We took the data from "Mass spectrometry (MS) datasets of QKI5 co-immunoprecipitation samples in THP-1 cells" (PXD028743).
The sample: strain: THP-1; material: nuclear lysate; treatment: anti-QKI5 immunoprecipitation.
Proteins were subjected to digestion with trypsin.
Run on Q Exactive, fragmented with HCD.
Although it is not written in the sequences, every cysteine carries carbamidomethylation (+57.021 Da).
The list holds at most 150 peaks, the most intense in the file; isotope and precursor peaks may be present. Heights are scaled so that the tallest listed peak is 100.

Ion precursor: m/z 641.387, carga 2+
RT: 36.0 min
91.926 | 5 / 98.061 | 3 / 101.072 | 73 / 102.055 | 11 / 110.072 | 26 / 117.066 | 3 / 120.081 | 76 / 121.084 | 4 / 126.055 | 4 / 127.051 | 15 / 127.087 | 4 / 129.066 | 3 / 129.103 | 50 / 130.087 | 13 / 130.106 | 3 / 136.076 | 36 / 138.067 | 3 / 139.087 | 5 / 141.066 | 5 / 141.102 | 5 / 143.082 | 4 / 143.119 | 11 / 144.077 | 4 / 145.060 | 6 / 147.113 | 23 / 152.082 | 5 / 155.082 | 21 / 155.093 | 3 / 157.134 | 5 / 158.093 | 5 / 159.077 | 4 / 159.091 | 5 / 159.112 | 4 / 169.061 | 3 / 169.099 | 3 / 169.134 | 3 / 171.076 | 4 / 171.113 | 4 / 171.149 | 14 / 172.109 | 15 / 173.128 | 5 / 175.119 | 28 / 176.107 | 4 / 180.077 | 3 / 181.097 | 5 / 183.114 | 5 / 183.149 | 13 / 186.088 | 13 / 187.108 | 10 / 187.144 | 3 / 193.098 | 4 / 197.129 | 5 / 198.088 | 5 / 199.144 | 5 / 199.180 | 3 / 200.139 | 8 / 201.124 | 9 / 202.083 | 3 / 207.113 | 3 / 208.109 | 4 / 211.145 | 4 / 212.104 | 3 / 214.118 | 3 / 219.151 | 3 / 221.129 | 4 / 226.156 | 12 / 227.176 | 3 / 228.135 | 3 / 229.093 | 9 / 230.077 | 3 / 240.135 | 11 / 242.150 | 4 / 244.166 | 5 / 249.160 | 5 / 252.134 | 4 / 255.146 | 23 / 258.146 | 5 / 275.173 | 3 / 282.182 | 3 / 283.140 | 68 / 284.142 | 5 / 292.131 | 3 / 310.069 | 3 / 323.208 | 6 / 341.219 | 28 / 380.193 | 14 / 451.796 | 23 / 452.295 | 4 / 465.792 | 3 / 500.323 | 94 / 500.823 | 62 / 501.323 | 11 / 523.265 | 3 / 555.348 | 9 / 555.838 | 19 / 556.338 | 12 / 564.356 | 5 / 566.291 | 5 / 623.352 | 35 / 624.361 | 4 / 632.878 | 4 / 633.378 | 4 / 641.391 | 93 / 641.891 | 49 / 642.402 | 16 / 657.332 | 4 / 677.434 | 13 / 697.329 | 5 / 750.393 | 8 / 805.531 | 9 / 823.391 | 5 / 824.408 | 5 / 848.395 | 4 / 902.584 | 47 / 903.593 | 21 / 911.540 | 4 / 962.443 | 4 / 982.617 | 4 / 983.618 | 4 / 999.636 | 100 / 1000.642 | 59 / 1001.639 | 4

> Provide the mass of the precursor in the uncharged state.
The expression (m/z − 1.00728) × 2 evaluates to 1280.759 Da.

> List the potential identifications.
PGQPPKLLIYR (confidence 0.99)

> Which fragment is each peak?
* 101.07 = Imm-Q
* 127.09 = a2
* 136.08 = Imm-Y
* 155.08 = b2
* 158.09 = y1-NH3
* 175.12 = y1
* 186.09 = internal GQ
* 199.18 = internal LL-CO
* 226.16 = internal PK
* 227.18 = internal LL
* 255.15 = a3
* 283.14 = b3
* 284.14 = b3 isotope
* 323.21 = internal PPK
* 380.19 = b4
* 451.80 = y7 2+
* 452.30 = y7 2+ isotope
* 500.32 = y8 2+
* 500.82 = y8 2+ isotope
* 501.32 = y8 2+ 2nd isotope
* 555.84 = y9-NH3 2+
* 556.34 = y9-NH3 2+ isotope
* 564.36 = y4
* 632.88 = parent-NH3 2+
* 633.38 = parent-NH3 2+ isotope
* 641.39 = parent 2+
* 641.89 = parent 2+ isotope
* 677.43 = y5
* 805.53 = y6
* 902.58 = y7
* 903.59 = y7 isotope
* 982.62 = y8-NH3
* 983.62 = y8-NH3 isotope
* 999.64 = y8
* 1000.64 = y8 isotope
* 1001.64 = y8 2nd isotope

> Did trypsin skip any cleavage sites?
Missed after K6; count 1.

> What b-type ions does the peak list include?
b2, b3 and b4.